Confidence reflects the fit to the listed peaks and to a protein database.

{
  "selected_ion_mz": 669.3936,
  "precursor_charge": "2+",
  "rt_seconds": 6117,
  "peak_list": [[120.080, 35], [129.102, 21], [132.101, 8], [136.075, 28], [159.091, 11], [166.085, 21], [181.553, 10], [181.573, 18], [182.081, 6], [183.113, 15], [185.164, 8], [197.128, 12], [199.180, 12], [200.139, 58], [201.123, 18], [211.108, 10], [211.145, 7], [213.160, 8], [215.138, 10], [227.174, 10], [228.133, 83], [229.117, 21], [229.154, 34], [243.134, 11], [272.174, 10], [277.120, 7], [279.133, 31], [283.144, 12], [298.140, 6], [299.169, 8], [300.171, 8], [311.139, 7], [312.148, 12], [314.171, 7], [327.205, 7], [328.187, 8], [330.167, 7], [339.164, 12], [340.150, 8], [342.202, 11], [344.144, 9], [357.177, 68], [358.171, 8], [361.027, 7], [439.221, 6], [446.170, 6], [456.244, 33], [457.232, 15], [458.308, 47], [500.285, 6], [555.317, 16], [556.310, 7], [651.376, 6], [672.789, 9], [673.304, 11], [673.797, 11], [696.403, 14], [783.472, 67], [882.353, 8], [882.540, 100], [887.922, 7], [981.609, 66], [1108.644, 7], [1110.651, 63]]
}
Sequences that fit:
* NLEVVLPDGRLL - 0.99
Mods: none | Elemental formula: C60H104N16O18 | Mass error: +0.9 ppm | Explained intensity: 62% | Bond coverage: 6 of 11 | Source protein: Probable D-lactate dehydrogenase, mitochondrial (LDHD, Q86WU2) | Protein's organism: Homo sapiens | Neutral mass: 1336.773 Da | Order not fixed by the main ion series: N1-L2, L6-D8, G9-L11
Ions assigned: y1 (132.101); y4 (458.308); y7 (783.472); y8 (882.540); y9 (981.609); y10 (1110.651); b2 (228.133); b3 (357.177); b4 (456.244); b5 (555.317); y2-H2O (227.174); y5-NH3 (556.310); b2-NH3 (211.108); b3-H2O (339.164); b3-NH3 (340.150); b4-NH3 (439.221); b6-NH3 (651.376); a2 (200.139); internal VL-CO (185.164); internal EV-CO (201.123); internal LP (211.145); internal VL (213.160); internal LE-CO (215.138); internal EV (229.117); internal LE (243.134); internal EVV (328.187); internal LEV (342.202)

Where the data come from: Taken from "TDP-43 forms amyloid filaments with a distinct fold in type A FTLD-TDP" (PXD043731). Sample species: Homo sapiens. Proteins were digested with chymotrypsin. Which instrument and fragmentation? Orbitrap Eclipse and HCD.